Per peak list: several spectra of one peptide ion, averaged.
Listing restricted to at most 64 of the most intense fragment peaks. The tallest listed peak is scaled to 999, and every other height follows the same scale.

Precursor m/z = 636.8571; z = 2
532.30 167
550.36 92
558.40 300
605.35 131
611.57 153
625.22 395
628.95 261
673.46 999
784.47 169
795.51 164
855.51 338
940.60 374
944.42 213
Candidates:
- (+144.10)-WVEILSEPR	0.60

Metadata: Sample: Arabidopsis thaliana. Fragmentation was carried out by CID. Fragment m/z values are accurate only to about 0.5.